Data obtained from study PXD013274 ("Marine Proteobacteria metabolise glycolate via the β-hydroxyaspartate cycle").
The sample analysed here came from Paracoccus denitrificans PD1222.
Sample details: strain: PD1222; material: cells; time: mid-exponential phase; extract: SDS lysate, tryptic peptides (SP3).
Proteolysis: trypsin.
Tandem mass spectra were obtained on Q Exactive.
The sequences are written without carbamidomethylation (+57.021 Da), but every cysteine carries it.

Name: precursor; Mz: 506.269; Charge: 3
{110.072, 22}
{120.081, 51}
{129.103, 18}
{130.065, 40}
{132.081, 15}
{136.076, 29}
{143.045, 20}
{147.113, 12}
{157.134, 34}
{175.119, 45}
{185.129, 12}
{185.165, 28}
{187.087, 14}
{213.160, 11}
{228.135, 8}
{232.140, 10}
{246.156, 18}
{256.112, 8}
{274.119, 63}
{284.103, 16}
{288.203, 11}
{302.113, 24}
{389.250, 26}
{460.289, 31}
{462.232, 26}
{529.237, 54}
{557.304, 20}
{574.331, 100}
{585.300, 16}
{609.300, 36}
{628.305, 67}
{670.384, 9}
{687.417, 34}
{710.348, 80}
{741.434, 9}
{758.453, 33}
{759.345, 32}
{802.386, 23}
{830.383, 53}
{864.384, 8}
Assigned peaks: 175.12 [y1], 288.20 [y2], 389.25 [y3], 460.29 [y4], 574.33 [y5], 687.42 [y6], 758.45 [y7], 529.24 [b4], 628.31 [b5], 759.35 [b6], 830.38 [b7], 557.30 [y5-17], 670.38 [y6-17], 802.39 [a7], 157.13 [int(AL-28)], 185.13 [int(AL)], 228.14 [int(LN)]
Rank 1: QREDVMALNATLR
Assignment confidence: 0.99
Runners-up: n/a
PTMs: none
Formula: C62H109N21O21S
Monoisotopic mass: 1515.7828 Da
Share of listed intensity explained: 51%
Bonds covered: 9 of 12
Observed mass: 1515.785 Da
Residues the ladder does not order: Q1-D4